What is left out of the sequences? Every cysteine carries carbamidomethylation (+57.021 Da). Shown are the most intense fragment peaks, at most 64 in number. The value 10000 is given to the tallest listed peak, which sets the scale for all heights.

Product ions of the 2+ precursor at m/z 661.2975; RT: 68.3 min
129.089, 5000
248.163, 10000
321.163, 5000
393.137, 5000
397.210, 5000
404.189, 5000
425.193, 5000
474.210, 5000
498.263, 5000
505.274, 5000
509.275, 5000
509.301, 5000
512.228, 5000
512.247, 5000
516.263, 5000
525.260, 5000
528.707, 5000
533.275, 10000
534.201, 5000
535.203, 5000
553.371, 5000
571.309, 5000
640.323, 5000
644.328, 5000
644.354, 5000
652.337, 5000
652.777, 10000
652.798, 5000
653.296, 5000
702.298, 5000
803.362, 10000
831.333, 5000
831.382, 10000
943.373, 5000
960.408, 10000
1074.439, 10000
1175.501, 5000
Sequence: RMHYNEENTK
Match probability: 99%
Chemical formula: C54H84N18O19S
Error: -5.8 ppm
Intensity explained: 41%
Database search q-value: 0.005
Neutral mass: 1320.580 Da
Stretches of unproven order: R1-H3, Y4-N5
Fragment ions: y2 248.163; a3 397.210; b3 425.193; y4-17 474.210; b8-18^2 528.707; p-17^2 652.798; p-17^2+i 653.296; b5 702.298; a6 803.362; b6 831.333; b7-17 943.373; b7 960.408; b8 1074.439; b9 1175.501

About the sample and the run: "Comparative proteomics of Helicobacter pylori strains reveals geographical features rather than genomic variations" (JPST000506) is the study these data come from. Sample conditions: organism: Helicobacter pylori. The proteins underwent trypsin digestion.